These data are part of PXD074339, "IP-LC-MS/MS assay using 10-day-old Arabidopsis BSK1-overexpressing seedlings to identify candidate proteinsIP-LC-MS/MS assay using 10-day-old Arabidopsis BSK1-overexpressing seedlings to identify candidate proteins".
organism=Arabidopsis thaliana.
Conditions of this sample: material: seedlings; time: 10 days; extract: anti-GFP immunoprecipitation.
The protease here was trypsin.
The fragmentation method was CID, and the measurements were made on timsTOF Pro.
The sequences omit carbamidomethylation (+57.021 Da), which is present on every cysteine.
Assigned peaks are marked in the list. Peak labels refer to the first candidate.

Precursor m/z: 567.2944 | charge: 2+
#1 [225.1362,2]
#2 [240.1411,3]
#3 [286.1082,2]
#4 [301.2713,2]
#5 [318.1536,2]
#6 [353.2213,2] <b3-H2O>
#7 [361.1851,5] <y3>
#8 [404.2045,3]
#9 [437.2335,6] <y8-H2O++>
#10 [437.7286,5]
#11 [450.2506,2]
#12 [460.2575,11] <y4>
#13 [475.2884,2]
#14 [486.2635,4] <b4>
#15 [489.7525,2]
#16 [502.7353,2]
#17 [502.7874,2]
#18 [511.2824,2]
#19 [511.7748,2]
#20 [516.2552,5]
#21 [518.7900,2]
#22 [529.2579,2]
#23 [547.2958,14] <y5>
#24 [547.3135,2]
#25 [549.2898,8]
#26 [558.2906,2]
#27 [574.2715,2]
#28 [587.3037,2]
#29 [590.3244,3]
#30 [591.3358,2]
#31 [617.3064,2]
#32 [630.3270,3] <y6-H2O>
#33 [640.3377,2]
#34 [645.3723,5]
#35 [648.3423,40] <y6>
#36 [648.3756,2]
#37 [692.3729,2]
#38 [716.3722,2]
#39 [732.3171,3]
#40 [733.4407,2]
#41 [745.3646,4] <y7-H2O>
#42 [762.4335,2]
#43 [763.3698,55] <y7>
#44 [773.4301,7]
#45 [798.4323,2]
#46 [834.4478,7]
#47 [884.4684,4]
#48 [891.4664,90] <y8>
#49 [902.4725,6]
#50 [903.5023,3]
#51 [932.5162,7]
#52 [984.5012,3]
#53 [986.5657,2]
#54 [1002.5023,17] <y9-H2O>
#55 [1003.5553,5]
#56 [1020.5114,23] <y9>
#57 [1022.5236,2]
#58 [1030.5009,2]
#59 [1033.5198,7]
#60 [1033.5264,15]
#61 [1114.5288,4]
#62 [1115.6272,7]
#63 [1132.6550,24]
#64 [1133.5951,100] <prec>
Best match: LEKDTSVADR
Confidence in the match: 0.99
Elemental formula: C46H80N14O19
Matched intensity: 66%
Backbone bonds with an ion: 7 of 9
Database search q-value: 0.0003